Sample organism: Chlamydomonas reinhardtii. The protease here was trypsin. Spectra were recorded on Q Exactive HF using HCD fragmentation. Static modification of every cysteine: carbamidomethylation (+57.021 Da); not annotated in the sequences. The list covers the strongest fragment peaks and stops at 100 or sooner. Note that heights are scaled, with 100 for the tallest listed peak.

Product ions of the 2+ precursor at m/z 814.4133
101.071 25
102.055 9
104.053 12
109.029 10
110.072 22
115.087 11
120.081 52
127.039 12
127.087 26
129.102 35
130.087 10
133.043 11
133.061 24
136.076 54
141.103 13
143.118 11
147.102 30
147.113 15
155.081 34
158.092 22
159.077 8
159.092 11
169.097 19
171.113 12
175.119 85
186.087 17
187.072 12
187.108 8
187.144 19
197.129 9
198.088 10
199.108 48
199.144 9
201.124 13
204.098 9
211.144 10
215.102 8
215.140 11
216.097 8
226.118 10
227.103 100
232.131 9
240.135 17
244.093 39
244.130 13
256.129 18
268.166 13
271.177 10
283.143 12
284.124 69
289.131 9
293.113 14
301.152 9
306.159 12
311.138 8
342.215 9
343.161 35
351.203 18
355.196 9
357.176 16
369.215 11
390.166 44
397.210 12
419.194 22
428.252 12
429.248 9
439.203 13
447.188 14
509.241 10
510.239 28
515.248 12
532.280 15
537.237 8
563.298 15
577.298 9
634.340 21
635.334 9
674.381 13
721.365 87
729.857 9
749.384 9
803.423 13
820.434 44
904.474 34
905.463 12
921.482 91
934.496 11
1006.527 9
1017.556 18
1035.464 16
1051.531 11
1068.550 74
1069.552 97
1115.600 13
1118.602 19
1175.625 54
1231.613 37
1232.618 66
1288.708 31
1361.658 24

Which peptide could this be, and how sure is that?
IGPEYFTVSATGVMR
Reliability: 0.99
Competing matches: none in contention

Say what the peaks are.
1069.55 y10 M+1, 921.48 y9, 721.37 y7, 175.12 y1, 1068.55 y10, 284.12 int GPE, 136.08 imm Y, 120.08 imm F, 390.17 int PEY, 820.43 y8, 1231.61 y11, 158.09 y1-NH3, 634.34 y6, 563.30 y5, 447.19 int GPEY, 268.17 b3, 306.16 y2, 171.11 b2, 104.05 imm M, 397.21 b4, 143.12 a2, 369.22 a4, 1051.53 y10-NH3, 102.06 imm E, 289.13 y2-NH3, 537.24 int PEYF